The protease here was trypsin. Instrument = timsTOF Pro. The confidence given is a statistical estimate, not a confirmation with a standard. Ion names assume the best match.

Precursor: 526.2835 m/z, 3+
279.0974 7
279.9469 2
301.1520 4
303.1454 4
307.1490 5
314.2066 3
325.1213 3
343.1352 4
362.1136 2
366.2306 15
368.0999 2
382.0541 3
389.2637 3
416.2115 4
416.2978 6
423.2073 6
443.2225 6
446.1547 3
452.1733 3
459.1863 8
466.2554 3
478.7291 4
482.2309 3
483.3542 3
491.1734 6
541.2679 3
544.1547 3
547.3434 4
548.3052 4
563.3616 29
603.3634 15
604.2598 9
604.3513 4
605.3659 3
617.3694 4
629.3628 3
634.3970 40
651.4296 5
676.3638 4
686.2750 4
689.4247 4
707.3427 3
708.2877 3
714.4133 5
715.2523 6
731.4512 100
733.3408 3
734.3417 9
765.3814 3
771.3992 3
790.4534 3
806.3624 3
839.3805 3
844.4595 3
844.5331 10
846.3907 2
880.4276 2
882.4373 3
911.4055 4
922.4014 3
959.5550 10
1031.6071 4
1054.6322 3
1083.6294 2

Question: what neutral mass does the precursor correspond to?
1575.829 Da, calculated as (m/z − 1.00728) × 3.

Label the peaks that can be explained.
mz,ion
731.4512,y6
634.3970,y5
563.3616,y4
366.2306,y6++
959.5550,y8
844.5331,y7
604.2598,internal PDYLD
279.0974,internal DY
416.2978,y3
714.4133,y6-NH3
617.3694,y5-NH3
707.3427,b12-NH3++
1054.6322,y9-H2O
846.3907,b7

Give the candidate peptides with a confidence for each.
EPDYLDIPAFLRK
Confidence in the match: 99%

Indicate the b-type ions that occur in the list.
b7.

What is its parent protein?
Cell division protein FtsZ (ftsZ, P0A9A8), residues 368 to 380.

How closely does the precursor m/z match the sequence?
Calculated m/z 526.2838 implies an error of -0.6 ppm.